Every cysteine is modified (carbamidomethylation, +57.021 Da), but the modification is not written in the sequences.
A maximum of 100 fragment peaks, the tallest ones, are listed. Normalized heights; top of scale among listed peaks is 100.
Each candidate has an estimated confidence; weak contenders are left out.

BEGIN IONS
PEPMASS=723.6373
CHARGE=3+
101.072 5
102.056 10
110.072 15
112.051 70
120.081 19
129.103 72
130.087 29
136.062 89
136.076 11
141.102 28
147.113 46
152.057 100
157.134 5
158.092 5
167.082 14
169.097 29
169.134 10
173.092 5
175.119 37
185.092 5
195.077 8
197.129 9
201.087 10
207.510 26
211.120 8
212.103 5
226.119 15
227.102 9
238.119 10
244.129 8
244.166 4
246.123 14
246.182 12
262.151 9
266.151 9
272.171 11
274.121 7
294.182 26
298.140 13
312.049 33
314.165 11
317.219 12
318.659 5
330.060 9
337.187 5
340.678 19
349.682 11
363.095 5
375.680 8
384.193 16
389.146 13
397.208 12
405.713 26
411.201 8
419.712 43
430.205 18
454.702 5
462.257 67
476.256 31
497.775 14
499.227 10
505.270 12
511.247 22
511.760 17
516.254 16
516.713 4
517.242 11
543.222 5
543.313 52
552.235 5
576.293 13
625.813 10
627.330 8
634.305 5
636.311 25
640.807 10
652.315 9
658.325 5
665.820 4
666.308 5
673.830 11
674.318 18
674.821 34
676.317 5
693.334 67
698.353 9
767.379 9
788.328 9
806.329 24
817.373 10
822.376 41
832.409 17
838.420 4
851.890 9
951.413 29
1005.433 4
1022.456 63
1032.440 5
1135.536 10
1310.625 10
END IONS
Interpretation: ARSDS(+79.97)KAS(+79.97)AIAEEGPNYSR (confidence 0.95) / ARS(+79.97)DSKAS(+79.97)AIAEEGPNYSR (confidence 0.05)
Chemical formula: C82H135N27O38P2
Precursor error: -1.7 ppm
Explained intensity: 21%
Backbone bonds with an ion: 10 of 18
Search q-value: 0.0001
Precursor neutral mass: 2167.890 Da
Order taken from the database: A1-S3, S5-A9, P15-Y17
Labelled peaks, taking the likeliest candidate:
175.119: y1+
262.151: y2+
636.311: y5+
318.659: y5++
693.334: y6+
822.376: y7+
951.413: y8+
1022.456: y9+
1135.536: y10+
158.092: b3++
430.205: b4+
1005.433: y9-NH3+
211.120: b2-NH3+
499.227: b5-H3PO4+
314.165: b6-H3PO4++
698.353: b7-H3PO4+
349.682: b7-H3PO4++
102.056: Imm-E
136.076: Imm-Y

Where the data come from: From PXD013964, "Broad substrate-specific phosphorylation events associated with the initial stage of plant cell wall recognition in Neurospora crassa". Species: Neurospora crassa. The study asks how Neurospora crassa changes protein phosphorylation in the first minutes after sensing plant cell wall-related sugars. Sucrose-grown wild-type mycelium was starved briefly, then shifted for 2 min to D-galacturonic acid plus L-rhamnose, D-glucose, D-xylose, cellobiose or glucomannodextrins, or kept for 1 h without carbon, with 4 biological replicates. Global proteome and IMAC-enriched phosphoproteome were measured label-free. Recorded for this sample: strain: FGSC 2489; genotype: wild type; medium: Vogel's salts, pre-grown on 2% sucrose; treatment: cellobiose; dose: 0.5%; time: 2 minute; extract: IMAC phosphopeptide enrichment. Proteins were cut into peptides with trypsin. MS instrument: Q Exactive.